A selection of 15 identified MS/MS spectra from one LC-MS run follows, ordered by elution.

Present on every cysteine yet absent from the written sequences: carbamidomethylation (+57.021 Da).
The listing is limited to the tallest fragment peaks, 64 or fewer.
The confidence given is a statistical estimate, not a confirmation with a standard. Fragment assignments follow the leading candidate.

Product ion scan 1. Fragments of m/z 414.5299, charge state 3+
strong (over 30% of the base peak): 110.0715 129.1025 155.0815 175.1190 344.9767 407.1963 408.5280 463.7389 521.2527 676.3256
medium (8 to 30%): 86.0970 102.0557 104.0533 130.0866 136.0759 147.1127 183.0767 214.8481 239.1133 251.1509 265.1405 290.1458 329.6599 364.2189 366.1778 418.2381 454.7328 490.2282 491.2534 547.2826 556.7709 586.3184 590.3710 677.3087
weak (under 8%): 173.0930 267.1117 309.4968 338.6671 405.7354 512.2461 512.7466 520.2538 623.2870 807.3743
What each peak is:
- y1 +R, 175.1190
- y2 +D, 290.1458
- y3 +K, 418.2381
- y4 +E, 547.2826
- y5 +E, 676.3256
- y5 2+, 338.6671
- y6 2+ +H, 407.1963
- y7 2+ +L, 463.7389
- y7 3+, 309.4968
- y8 2+ +D, 521.2527
- y9 2+ +A, 556.7709
- y4-H2O 2+, 265.1405
- y5-H2O 2+, 329.6599
- y7-H2O 2+, 454.7328
- y8-H2O 2+, 512.2461
- b2-H2O, 183.0767
- a1, 102.0557
- a2, 173.0930
- prec-H2O 3+, 408.5280
- LH internal, 251.1509
- DLH internal, 366.1778
- imm(L/I), 86.0970
- imm(H), 110.0715
- y8-H2O 2+ 13C, 512.7466
First choice: EADLHEEKDR
Posterior probability: 99%
Observed mass: 1240.568 Da

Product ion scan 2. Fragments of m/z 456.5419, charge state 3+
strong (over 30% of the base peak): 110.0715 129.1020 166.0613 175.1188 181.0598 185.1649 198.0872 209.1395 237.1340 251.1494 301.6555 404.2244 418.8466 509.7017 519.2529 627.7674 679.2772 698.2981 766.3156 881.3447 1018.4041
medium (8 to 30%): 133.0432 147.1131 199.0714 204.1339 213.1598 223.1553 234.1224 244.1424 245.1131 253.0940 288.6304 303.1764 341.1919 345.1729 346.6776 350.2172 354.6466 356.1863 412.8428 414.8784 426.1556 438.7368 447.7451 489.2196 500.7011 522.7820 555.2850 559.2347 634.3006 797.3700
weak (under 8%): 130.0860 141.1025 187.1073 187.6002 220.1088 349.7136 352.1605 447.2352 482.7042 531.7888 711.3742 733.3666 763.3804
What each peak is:
- y1 +R, 175.1188
- y2 +Q, 303.1764
- y3 +T, 404.2244
- y4 +D, 519.2529
- y5 +C, 679.2772
- y6 +S, 766.3156
- y7 +D, 881.3447
- y8 +H, 1018.4041
- y8 2+, 509.7017
- y9 2+ +V, 559.2347
- y10 2+ +H, 627.7674
- y10 3+, 418.8466
- b2 +IH, 251.1494
- b3 +V, 350.2172
- b4 2+ +H, 244.1424
- b5 2+ +D, 301.6555
- b6 2+ +S, 345.1729
- b8 2+ +CD, 482.7042
- y8-H2O 2+, 500.7011
- a2, 223.1553
- HV-CO internal, 209.1395
- HV internal, 237.1340
- HD internal, 253.0940
- VHD internal, 352.1605
- HVHD internal, 489.2196
- imm(H), 110.0715
- imm(C(cam)), 133.0432
First choice: IHVHDSCDTQR
Posterior probability: 99%
Observed mass: 1366.604 Da

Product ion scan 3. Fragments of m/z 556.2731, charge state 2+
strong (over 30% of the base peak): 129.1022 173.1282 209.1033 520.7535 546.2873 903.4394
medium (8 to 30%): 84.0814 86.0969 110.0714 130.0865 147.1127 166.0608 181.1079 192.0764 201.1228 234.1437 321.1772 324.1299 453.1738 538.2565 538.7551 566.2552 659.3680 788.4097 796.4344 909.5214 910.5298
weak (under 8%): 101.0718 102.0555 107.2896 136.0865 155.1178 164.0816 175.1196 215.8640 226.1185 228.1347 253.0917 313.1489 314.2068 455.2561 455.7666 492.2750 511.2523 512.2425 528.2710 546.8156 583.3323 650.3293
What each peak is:
- y1 +K, 147.1127
- y2 +S, 234.1437
- y3 +S, 321.1772
- y5 +PQ, 546.2873
- y6 +I, 659.3680
- y7 +E, 788.4097
- y8 +D, 903.4394
- y9 2+ +H, 520.7535
- b2 +AH, 209.1033
- b3 +D, 324.1299
- b4 +E, 453.1738
- b5 +I, 566.2552
- y1-H2O, 129.1022
- y1-NH3, 130.0865
- y5-H2O, 528.2710
- y9-NH3 2+, 512.2425
- a2, 181.1079
- PQ internal, 226.1185
- HD internal, 253.0917
- PQS internal, 313.1489
- imm(K-NH3), 84.0814
- imm(L/I), 86.0969
- imm(Q), 101.0718
- imm(E), 102.0555
- imm(H), 110.0714
First choice: AHDEIPQSSK
Posterior probability: 99%
Observed mass: 1110.532 Da

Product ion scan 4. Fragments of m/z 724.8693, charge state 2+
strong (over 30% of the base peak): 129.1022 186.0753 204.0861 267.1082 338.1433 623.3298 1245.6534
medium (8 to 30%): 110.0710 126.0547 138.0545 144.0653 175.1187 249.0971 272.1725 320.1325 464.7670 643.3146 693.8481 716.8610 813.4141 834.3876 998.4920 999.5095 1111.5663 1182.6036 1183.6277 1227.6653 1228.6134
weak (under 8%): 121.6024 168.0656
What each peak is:
- y7, 643.3146
- y9 +GI, 813.4141
- y11 +NA, 998.4920
- y12 +I, 1111.5663
- y13 +A, 1182.6036
- b2 +EH, 267.1082
- b3 +A, 338.1433
- y1-H2O, 129.1022
- b2-H2O, 249.0971
- b3-H2O, 320.1325
- imm(H), 110.0710
First choice: EHAINAGISGGHSAK
Posterior probability: 90%
Observed mass: 1447.724 Da

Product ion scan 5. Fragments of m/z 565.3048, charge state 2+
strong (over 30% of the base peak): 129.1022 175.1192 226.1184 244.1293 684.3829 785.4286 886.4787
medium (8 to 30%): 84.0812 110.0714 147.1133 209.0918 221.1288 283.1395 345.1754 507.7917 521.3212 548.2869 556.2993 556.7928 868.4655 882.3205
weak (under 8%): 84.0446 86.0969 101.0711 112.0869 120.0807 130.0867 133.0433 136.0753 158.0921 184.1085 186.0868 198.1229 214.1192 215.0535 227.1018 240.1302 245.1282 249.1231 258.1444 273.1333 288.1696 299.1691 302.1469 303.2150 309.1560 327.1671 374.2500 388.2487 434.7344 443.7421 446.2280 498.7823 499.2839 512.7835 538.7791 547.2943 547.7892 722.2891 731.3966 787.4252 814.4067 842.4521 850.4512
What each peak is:
- y1 +R, 175.1192
- y2 +K, 303.2150
- y3 +A, 374.2500
- y4 +F, 521.3212
- y5 +Y, 684.3829
- y6 +T, 785.4286
- y7 +T, 886.4787
- y7 2+, 443.7421
- y8 2+ +K, 507.7917
- b2 +DK, 244.1293
- b3 +T, 345.1754
- b4 +T, 446.2280
- y1-NH3, 158.0921
- y7-H2O, 868.4655
- y7-H2O 2+, 434.7344
- y8-H2O 2+, 498.7823
- y8-NH3 2+, 499.2839
- b2-H2O, 226.1184
- b2-NH3, 227.1018
- b3-H2O, 327.1671
- prec-H2O 2+, 556.2993
- prec-NH3 2+, 556.7928
- imm(K-NH3), 84.0812
- imm(R-NH3), 112.0869
- imm(F), 120.0807
- imm(Y), 136.0753
First choice: DKTTYFAKR
Posterior probability: 99%
Observed mass: 1128.595 Da

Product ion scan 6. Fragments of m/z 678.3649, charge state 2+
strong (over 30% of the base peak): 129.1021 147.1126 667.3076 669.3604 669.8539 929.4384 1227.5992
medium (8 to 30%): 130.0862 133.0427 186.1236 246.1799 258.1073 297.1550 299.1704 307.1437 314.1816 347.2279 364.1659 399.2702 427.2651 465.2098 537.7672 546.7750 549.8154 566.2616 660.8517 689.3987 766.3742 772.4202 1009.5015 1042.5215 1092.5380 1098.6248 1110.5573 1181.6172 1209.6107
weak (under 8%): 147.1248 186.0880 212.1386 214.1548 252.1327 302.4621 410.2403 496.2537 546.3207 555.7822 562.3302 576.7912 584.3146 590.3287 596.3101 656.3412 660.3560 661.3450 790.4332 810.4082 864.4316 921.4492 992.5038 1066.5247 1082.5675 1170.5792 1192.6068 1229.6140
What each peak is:
- y1 +K, 147.1126
- y2 +V, 246.1799
- y3 +T, 347.2279
- y6 +AGA, 546.3207
- y8 +PE, 772.4202
- y11 +IGR, 1098.6248
- y11 2+, 549.8154
- b2 +QE, 258.1073
- b5 +IGR, 584.3146
- b7 +PE, 810.4082
- b10 +AGA, 1009.5015
- b11 +T, 1110.5573
- b11 2+, 555.7822
- b12 +V, 1209.6107
- y1-H2O, 129.1021
- y1-NH3, 130.0862
- b9-NH3, 921.4492
- b10-H2O 2+, 496.2537
- b11-H2O, 1092.5380
- b11-H2O 2+, 546.7750
- b12-NH3, 1192.6068
- b12-H2O 2+, 596.3101
- a12, 1181.6172
- prec-H2O 2+, 669.3604
- prec-NH3 2+, 669.8539
First choice: QEIGRPEAGATVK
Posterior probability: 99%
Observed mass: 1354.715 Da
Probable co-eluting peptide: KGQIYVTTTGCK, 2+, precursor 678.35. Ions: b2 186.1236, y2 307.1437, b3 314.1816, y3 364.1659, b4 427.2651, y4 465.2098, y5 566.2616, b5 590.3287, y6 667.3076, b6 689.3987, y7 766.3742, y8 929.4384, y9 1042.5215, y10 1170.5792, y11 1227.5992

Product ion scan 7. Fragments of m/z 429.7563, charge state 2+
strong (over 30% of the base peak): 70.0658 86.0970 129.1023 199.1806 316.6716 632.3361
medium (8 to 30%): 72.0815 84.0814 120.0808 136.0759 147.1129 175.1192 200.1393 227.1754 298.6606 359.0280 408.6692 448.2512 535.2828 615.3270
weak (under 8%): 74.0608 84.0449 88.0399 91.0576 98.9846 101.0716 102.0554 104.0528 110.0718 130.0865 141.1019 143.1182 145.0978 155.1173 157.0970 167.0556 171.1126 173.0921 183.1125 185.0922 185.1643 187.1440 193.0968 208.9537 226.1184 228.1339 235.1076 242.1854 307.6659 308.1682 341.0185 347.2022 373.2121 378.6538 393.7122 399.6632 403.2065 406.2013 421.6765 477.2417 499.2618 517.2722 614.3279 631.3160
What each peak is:
- y1 +R, 175.1192
- y3 +TA, 347.2022
- y4 +T, 448.2512
- y5 +S, 535.2828
- y6 +P, 632.3361
- y6 2+, 316.6716
- y7 2+ +L, 373.2121
- b2 +LL, 227.1754
- y5-H2O, 517.2722
- y6-H2O, 614.3279
- y6-H2O 2+, 307.6659
- a2, 199.1806
- TA-CO internal, 145.0978
- PS-CO internal, 157.0970
- TA internal, 173.0921
- PS internal, 185.0922
- imm(P), 70.0658
- imm(T), 74.0608
- imm(L/I), 86.0970
First choice: LLPSTTAR
Posterior probability: 99%
Observed mass: 857.498 Da

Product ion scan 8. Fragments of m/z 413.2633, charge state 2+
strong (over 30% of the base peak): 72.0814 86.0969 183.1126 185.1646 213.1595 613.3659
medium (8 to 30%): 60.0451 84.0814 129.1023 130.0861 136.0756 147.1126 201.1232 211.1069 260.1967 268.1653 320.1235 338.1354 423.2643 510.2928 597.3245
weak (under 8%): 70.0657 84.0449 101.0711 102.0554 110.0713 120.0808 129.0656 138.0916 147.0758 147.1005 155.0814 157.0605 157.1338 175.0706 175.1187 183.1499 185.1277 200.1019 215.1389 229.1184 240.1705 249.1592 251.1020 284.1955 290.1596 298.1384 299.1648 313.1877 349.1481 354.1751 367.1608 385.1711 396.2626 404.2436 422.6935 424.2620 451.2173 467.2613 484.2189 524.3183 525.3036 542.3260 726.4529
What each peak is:
- y1 +K, 147.1126
- y2 +I, 260.1967
- y5 +QPG, 542.3260
- y6 +A, 613.3659
- y7 +L, 726.4529
- b2 +VL, 213.1595
- b3 +A, 284.1955
- y1-H2O, 129.1023
- y1-NH3, 130.0861
- y4-H2O, 396.2626
- y5-NH3, 525.3036
- a2, 185.1646
- PG internal, 155.0814
- LA-CO internal, 157.1338
- LA internal, 185.1277
- AQ internal, 200.1019
- PGI internal, 268.1653
- LAQ internal, 313.1877
- AQPG internal, 354.1751
- imm(P), 70.0657
- imm(V), 72.0814
- imm(Q-NH3), 84.0449
- imm(K-NH3), 84.0814
- imm(L/I), 86.0969
- imm(Q), 101.0711
First choice: VLAQPGIK
Posterior probability: 99%
Observed mass: 824.512 Da

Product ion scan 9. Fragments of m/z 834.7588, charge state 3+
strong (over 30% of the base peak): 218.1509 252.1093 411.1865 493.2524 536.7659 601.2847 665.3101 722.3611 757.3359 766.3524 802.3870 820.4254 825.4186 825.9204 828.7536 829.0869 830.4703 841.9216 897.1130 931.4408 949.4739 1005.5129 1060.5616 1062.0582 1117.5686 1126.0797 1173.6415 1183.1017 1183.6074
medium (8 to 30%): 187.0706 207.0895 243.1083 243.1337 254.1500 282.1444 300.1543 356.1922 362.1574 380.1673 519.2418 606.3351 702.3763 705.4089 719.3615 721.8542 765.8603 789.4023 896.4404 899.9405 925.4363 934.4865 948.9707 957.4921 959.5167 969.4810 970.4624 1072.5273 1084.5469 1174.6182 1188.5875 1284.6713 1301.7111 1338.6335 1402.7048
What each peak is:
- y2 +AK, 218.1509
- y6, 702.3763
- y7 +K, 830.4703
- y8 +E, 959.5167
- y9 +T, 1060.5616
- y10 +I, 1173.6415
- y11 +Q, 1301.7111
- y14 2+ +HDE, 841.9216
- y16 2+ +VD, 948.9707
- y17 2+ +I, 1005.5129
- y18 2+ +I, 1062.0582
- y19 2+ +Q, 1126.0797
- y20 2+ +N, 1183.1017
- b2 +HN, 252.1093
- b3 +Q, 380.1673
- b4 +I, 493.2524
- b5 +I, 606.3351
- b6 +V, 705.4089
- b7 +D, 820.4254
- b8 +H, 957.4921
- b9 +D, 1072.5273
- b9 2+, 536.7659
- b10 2+ +E, 601.2847
- b11 2+ +Q, 665.3101
- b12 2+ +I, 721.8542
- y11-NH3, 1284.6713
- y19-NH3 2+, 1117.5686
- b3-H2O, 362.1574
- prec-H2O 3+, 828.7536
- prec-NH3 3+, 829.0869
- NQ internal, 243.1083
- NQI internal, 356.1922
- b12 2+ 13C, 722.3611
- y16 2+ 13C, 949.4739
- y20 2+ 13C, 1183.6074
First choice: HNQIIVDHDEQITEKENQIAK
Posterior probability: 99%
Observed mass: 2501.255 Da

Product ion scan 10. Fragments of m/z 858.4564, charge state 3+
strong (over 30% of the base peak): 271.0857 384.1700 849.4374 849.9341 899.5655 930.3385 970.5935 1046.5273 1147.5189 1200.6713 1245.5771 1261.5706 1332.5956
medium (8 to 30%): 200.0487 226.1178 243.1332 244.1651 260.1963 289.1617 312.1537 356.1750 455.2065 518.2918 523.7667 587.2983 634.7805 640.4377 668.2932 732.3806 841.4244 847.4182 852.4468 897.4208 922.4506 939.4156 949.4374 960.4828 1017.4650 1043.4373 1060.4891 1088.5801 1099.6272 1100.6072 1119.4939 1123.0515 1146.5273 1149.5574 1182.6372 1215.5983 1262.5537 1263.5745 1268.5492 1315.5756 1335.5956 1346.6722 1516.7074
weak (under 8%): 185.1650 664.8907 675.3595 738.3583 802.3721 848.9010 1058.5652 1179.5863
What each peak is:
- y2 +IK, 260.1963
- y6, 640.4377
- y9 +GTT, 899.5655
- y10 +A, 970.5935
- y11 +E, 1099.6272
- y12 +T, 1200.6713
- y13 2+ +K, 664.8907
- b9, 1017.4650
- b10 +E, 1146.5273
- b11 +V, 1245.5771
- b3-H2O, 312.1537
- prec-H2O 3+, 852.4468
First choice: ESIEEAKETEVKTEAGTTPVALIK
Posterior probability: 90%
Observed mass: 2572.347 Da

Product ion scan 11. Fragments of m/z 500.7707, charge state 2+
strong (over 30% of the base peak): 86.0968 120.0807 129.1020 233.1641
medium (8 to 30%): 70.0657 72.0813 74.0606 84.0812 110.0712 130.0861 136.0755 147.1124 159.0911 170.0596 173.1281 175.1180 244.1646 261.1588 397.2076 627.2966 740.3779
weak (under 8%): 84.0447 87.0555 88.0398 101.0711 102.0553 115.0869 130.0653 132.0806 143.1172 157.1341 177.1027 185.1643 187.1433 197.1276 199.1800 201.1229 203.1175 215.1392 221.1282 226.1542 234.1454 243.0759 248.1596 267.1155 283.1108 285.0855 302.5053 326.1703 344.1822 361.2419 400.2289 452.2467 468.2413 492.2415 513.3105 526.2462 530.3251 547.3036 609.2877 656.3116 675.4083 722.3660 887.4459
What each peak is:
- y1 +K, 147.1124
- y2 +S, 234.1454
- y3 +Y, 397.2076
- y4 +E, 526.2462
- y5 +T, 627.2966
- y6 +L, 740.3779
- y7 +F, 887.4459
- b2 +LF, 261.1588
- y1-H2O, 129.1020
- y1-NH3, 130.0861
- y5-H2O, 609.2877
- y6-H2O, 722.3660
- a2, 233.1641
- LT-CO internal, 187.1433
- LT-H2O internal, 197.1276
- LT internal, 215.1392
- LTE-H2O internal, 326.1703
- LTE internal, 344.1822
- imm(T), 74.0606
- imm(E-H2O), 84.0447
- imm(K-NH3), 84.0812
- imm(L/I), 86.0968
- imm(E), 102.0553
- imm(F), 120.0807
- imm(Y), 136.0755
First choice: LFLTEYSK
Posterior probability: 99%
Observed mass: 999.527 Da

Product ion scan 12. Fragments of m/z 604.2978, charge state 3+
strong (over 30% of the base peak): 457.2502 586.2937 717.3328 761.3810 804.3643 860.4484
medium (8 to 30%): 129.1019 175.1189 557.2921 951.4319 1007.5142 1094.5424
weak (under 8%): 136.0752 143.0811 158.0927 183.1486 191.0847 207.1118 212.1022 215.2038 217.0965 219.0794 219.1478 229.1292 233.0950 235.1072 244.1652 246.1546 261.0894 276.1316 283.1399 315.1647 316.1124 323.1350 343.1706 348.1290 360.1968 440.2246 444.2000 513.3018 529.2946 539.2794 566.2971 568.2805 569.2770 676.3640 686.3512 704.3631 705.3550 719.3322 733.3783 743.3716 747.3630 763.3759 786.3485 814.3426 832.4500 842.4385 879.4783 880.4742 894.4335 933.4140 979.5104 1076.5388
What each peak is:
- y1 +R, 175.1189
- y2 +A, 246.1546
- y3 +N, 360.1968
- y4 +P, 457.2502
- y4 2+, 229.1292
- y5 +E, 586.2937
- y6 +M, 717.3328
- y7 +S, 804.3643
- y8 +F, 951.4319
- b3 +KGE, 315.1647
- b5 +EI, 557.2921
- b6 +F, 704.3631
- b7 +G, 761.3810
- b8 +V, 860.4484
- b9 +F, 1007.5142
- b10 +S, 1094.5424
- y1-NH3, 158.0927
- y3-NH3, 343.1706
- y4-NH3, 440.2246
- y5-H2O, 568.2805
- y7-H2O, 786.3485
- y8-H2O, 933.4140
- b5-H2O, 539.2794
- b6-H2O, 686.3512
- b7-H2O, 743.3716
- b8-H2O, 842.4385
- b10-H2O, 1076.5388
- a5, 529.2946
- a6, 676.3640
- a8, 832.4500
- SM-CO internal, 191.0847
- FS-CO internal, 207.1118
- PN internal, 212.1022
- FS-H2O internal, 217.0965
- SM internal, 219.0794
- ME-CO internal, 233.0950
- FS internal, 235.1072
- ME internal, 261.0894
- PNA internal, 283.1399
- GEE internal, 316.1124
First choice: KGEEIFGVFSMEPNAR
Posterior probability: 99%
Observed mass: 1809.872 Da

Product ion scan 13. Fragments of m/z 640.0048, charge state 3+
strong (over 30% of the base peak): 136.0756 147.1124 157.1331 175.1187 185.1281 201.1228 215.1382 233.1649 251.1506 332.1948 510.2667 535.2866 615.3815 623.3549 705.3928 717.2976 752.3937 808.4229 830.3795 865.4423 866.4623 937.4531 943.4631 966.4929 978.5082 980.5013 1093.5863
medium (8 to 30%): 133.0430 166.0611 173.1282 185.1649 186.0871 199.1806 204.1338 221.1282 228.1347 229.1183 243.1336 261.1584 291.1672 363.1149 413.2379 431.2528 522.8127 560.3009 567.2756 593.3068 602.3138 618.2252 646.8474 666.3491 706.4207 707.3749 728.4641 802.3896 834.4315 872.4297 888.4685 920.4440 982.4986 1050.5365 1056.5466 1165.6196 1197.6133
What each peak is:
- y1 +K, 147.1124
- y3 +GQ, 332.1948
- y5 +LD, 560.3009
- y6 +F, 707.3749
- y7 +T, 808.4229
- y8 +E, 937.4531
- y9 +L, 1050.5365
- y10 +F, 1197.6133
- y14 2+, 834.4315
- y15 3+ +H, 602.3138
- b2 +IH, 251.1506
- b5 +DNL, 593.3068
- y8-NH3, 920.4440
- b9-NH3, 1093.5863
First choice: IHDNLKFLETFLDGQK
Posterior probability: 99%
Observed mass: 1916.993 Da
Probable co-eluting peptide: RGDCEVILLCGLPFSGK, 3+, precursor 640.99. Ions: y2 204.1338, y3 291.1672, y5 535.2866, b5 618.2252, y7 705.3928, b6 717.2976, b7 830.3795, b8 943.4631, y9 978.5082, b9 1056.5466

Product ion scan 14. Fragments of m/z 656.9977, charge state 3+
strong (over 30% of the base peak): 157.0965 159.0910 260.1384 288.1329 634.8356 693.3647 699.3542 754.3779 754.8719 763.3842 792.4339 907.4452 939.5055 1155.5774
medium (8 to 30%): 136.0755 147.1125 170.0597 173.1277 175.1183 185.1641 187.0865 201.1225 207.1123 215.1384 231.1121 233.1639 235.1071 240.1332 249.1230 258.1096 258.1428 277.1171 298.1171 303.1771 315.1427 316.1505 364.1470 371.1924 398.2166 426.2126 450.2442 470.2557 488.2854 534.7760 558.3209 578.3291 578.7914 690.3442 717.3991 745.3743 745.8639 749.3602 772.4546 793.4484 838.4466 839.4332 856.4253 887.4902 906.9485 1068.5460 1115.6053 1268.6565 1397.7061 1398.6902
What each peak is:
- y1 +R, 175.1183
- y3 +GA, 303.1771
- y4 +F, 450.2442
- y6 +DK, 693.3647
- y7 +V, 792.4339
- y8 +F, 939.5055
- y8 2+, 470.2557
- y9 +E, 1068.5460
- y9 2+, 534.7760
- y10 +S, 1155.5774
- y11 +L, 1268.6565
- y11 2+, 634.8356
- y12 +E, 1397.7061
- y12 2+, 699.3542
- y13 2+ +Q, 763.3842
- y14 2+ +W, 856.4253
- y15 2+ +T, 906.9485
- b2 +GV, 157.0965
- b3 +T, 258.1428
- y12-H2O 2+, 690.3442
- y13-H2O 2+, 754.3779
- y13-NH3 2+, 754.8719
- b3-H2O, 240.1332
- b4-H2O, 426.2126
- VT-CO internal, 173.1277
- VT internal, 201.1225
- EF-CO internal, 249.1230
- QE internal, 258.1096
- TW-CO internal, 260.1384
- EF internal, 277.1171
- TW internal, 288.1329
- WQ internal, 315.1427
- SEF internal, 364.1470
- QEL internal, 371.1924
- imm(W), 159.0910
- y15 2+ 13C, 907.4452
First choice: GVTWQELSEFVDKFGAR
Posterior probability: 99%
Observed mass: 1967.971 Da

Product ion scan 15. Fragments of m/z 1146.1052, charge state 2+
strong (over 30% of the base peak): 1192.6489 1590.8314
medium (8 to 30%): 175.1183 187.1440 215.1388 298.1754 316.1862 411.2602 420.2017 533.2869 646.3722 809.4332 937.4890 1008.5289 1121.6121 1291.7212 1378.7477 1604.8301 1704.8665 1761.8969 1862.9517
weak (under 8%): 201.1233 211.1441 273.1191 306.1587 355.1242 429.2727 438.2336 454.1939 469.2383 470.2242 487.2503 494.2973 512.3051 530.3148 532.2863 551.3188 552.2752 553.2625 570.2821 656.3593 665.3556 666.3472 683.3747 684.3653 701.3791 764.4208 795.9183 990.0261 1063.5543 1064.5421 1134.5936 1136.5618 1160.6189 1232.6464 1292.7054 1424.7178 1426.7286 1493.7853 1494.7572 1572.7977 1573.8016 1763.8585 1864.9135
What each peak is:
- y1 +R, 175.1183
- y2 +M, 306.1587
- y3 +N, 420.2017
- y4 +I, 533.2869
- y5 +L, 646.3722
- y6 +Y, 809.4332
- y7 +Q, 937.4890
- y8 +A, 1008.5289
- y9 +L, 1121.6121
- y10 +A, 1192.6489
- y11 +V, 1291.7212
- y12 +S, 1378.7477
- y13 +D, 1493.7853
- y14 +P, 1590.8314
- y14 2+, 795.9183
- y15 +N, 1704.8665
- y16 +G, 1761.8969
- y17 +T, 1862.9517
- b2 +TI, 215.1388
- b3 +T, 316.1862
- b4 +I, 429.2727
- b5 +T, 530.3148
- b7 +GN, 701.3791
- y14-NH3, 1573.8016
- b3-H2O, 298.1754
- b4-H2O, 411.2602
- b5-H2O, 512.3051
- b7-H2O, 683.3747
- a2, 187.1440
- TGN internal, 273.1191
- PDSVA internal, 470.2242
First choice: TITITGNPDSVALAQYLINMR
Posterior probability: 99%
Observed mass: 2290.196 Da

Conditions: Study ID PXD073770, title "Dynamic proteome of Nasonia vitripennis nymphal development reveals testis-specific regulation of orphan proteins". Taxon: Nasonia vitripennis. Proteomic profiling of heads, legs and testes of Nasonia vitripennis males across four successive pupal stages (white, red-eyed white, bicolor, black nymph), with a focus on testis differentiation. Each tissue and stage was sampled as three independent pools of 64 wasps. Enzyme: trypsin. Mass spectrometer used: Q Exactive HF.